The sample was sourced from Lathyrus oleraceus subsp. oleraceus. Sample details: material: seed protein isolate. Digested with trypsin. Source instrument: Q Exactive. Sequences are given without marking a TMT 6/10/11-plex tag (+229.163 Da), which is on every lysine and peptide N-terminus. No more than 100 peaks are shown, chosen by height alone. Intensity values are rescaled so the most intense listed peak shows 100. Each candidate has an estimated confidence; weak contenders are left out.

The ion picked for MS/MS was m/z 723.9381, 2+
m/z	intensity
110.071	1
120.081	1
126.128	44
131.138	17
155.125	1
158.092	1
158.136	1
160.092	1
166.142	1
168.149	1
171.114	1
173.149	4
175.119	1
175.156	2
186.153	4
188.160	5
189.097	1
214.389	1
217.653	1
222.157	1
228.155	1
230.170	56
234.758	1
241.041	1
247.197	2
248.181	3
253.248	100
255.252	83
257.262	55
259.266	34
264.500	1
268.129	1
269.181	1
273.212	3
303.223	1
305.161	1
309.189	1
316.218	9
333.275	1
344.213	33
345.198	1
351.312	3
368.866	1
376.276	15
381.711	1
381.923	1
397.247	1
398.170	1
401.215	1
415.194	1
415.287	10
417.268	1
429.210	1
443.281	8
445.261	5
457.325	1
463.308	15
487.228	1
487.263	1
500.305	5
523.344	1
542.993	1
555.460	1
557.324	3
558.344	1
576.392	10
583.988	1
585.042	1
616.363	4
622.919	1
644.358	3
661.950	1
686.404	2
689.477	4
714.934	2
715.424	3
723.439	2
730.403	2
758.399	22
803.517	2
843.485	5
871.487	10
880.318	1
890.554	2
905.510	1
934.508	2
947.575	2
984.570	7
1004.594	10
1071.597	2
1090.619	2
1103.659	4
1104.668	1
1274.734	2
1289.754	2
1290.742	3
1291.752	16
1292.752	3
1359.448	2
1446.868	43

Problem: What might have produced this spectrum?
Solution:
1. NVGGSNILSK: high

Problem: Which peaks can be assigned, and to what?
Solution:
- reporter ion, 126.128
- reporter ion, 131.138
- cleaved tag, 230.170
- a1, 316.218
- b1, 344.213
- y1, 376.276
- a2, 415.287
- b2, 443.281
- y2, 463.308
- b3, 500.305
- b4, 557.324
- y3, 576.392
- a5, 616.363
- b5, 644.358
- y4, 689.477
- parent-H2O^2+, 714.934
- parent-NH3^2+, 715.424
- a6, 730.403
- b6, 758.399
- y5, 803.517
- a7, 843.485
- b7, 871.487
- y6, 890.554
- y7, 947.575
- b8, 984.570
- y8, 1004.594
- b9, 1071.597
- y9, 1103.659
- y9 13C, 1104.668
- parent, 1446.868

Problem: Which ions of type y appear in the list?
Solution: y1, y2, y3, y4, y5, y6, y7, y8 and y9.

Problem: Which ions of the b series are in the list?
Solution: b1, b2, b3, b4, b5, b6, b7, b8 and b9.

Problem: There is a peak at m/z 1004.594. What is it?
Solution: m/z 1004.594, ion y8, the last 8 residues (GGSNILSK), charge 1+.

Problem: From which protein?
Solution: Phospholipase D (KIW84_058313, A0A9D4X3I6, Pisum sativum), residues 22 to 31.